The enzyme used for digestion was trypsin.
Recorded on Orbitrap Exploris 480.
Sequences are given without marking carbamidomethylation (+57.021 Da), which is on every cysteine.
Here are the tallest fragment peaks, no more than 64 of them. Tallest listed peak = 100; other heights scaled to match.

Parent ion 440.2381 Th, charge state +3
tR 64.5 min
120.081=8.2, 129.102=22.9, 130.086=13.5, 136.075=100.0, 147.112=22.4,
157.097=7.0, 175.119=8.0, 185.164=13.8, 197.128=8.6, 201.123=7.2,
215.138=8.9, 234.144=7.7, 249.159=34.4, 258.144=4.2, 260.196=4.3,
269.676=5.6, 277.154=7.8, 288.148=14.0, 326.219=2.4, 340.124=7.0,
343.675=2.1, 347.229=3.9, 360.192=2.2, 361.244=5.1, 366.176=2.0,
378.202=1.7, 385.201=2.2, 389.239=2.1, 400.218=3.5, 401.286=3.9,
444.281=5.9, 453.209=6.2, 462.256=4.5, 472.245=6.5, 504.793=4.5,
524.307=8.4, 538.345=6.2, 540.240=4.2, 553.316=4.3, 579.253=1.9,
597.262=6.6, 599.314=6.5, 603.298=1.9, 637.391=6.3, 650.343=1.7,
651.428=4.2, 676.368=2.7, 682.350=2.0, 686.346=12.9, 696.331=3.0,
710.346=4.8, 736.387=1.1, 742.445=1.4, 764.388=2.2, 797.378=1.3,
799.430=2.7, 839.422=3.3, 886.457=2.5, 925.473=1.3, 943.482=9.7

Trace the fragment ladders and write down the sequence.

Neutral mass 1317.692 Da (precursor m/z 440.2381, 3+).

y series, C-terminal residue first, counted from water plus a proton (19.018):
y1 147.112: +128.094 = K
y2 234.144: +87.032 = S
y3 347.229: +113.085 = L/I
y4 462.256: +115.027 = D
y5 599.314: +137.058 = H
y6 686.346: +87.032 = S
y7 799.430: +113.084 = L/I
y8 886.457: +87.027 = S
y9 943.482: +57.025 = G
Last y ion to whole peptide (MH+): 375.22 = residues not identified by this step

Putting the steps together: {375.22}GSLSHDLSK. This is not a full sequence. L = Leu or Ile.

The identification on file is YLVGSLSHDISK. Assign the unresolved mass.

YLV weighs 375.216, for the gap of 375.22.
The whole peptide comes to 1317.693 Da, against 1317.692 measured.

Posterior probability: 99%
Annotation:
147.112	y1
234.144	y2
347.229	y3
462.256	y4
599.314	y5
686.346	y6
343.675	y6^2
799.430	y7
400.218	y7^2
886.457	y8
943.482	y9
472.245	y9^2
277.154	b2
129.102	y1-H2O
130.086	y1-NH3
925.473	y9-H2O
249.159	a2
157.097	int. VG
201.123	int. SL
258.144	int. GSL
340.124	int. SHD
366.176	int. HDI
453.209	int. LSHD
136.075	immonium Y